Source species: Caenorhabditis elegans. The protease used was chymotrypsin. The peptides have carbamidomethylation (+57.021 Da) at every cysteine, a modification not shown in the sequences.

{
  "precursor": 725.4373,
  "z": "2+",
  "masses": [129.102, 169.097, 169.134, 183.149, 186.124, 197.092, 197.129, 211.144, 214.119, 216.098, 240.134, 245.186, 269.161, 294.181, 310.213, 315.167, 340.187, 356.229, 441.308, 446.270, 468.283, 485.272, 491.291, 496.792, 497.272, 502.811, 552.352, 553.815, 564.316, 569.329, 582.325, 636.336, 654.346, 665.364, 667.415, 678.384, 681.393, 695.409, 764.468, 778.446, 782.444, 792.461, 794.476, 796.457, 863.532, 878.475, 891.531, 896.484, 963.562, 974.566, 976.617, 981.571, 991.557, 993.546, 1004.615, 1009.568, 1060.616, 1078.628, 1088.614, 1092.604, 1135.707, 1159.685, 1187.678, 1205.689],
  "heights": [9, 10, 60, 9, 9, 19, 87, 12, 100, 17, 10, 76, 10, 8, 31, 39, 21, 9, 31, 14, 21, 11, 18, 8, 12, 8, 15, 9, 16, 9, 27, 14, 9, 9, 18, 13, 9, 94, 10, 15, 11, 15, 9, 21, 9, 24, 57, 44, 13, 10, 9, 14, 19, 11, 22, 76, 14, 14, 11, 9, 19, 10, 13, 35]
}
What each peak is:
- 214.119: b2
- 695.409: int. PLEKNI
- 1009.568: b9
- 245.186: y2
- 896.484: b8
- 315.167: b3
- 1205.689: b11
- 441.308: y4
- 310.213: int. IPV
- 582.325: int. PLEKN
- 878.475: b8-18
- 468.283: int. PLEK
- 340.187: int. PLE
- 197.092: b2-17
- 991.557: b9-18
- 1135.707: y10
- 636.336: b6-18
- 981.571: a9
- 1187.678: b11-18
- 485.272: int. LEKN
- 1088.614: b10-18
- 782.444: b7
- 654.346: b6
- 186.124: a2
- 356.229: int. KNI
- 553.815: b10^2+
Leading candidate: VNTPLEKNIPVIL, probability 0.99
Theoretical neutral mass: 1448.8603 Da
Mass error: -0.2 ppm
Species: Caenorhabditis elegans
Observed mass: 1448.860 Da